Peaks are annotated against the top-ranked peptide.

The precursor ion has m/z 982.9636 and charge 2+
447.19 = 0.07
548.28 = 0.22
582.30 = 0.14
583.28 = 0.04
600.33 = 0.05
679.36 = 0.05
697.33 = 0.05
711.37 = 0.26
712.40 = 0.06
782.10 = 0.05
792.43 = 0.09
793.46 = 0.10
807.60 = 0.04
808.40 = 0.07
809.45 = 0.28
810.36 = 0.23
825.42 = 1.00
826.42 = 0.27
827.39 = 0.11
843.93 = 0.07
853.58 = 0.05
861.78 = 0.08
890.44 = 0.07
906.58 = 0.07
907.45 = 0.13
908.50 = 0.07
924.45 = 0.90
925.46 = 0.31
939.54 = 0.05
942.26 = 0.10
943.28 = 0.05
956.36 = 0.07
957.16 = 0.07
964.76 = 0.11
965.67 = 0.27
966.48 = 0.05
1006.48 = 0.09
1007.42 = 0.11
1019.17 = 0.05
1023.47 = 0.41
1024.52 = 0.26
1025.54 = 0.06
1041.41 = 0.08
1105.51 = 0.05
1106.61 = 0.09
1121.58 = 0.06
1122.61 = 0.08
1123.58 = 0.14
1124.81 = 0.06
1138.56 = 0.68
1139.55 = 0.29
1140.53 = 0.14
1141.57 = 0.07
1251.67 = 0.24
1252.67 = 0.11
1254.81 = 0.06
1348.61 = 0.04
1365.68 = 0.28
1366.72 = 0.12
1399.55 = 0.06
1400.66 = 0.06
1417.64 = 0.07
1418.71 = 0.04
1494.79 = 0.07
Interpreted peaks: y4 447.19 | y5 548.28 | y6 711.37 | y7 825.42 | y8 924.45 | y9 1023.47 | y10 1138.56 | y11 1251.67 | y12 1365.68 | y13 1494.79 | y15^2 861.78 | b5 600.33 | b7 827.39 | b9 1041.41 | b12 1417.64 | y7-17 808.40 | y8-18 906.58 | y8-17 907.45 | y9-17 1006.48 | y10-17 1121.58 | y12-17 1348.61 | b5-18 582.30 | b6-17 697.33 | b7-18 809.45 | b10-18 1122.61 | b10-17 1123.58 | b12-17 1400.66 | y6 13C 712.40 | y7 13C 826.42 | y8-17 13C 908.50 | y8 13C 925.46 | y10 13C 1139.55 | y11 13C 1252.67 | y12 13C 1366.72 | b12 13C 1418.71
Best candidate: ELNNENLDVVNYTDNAK, near certain
Molecular formula: C82H129N23O33
Monoisotopic mass: 1963.9123 Da
Residues whose order the peaks leave open: E1-L2, D14-K17

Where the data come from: The protease here was trypsin. Acquisition: CID on LTQ Orbitrap Velos. Fragments were measured at unit resolution, so match them within 0.5 m/z.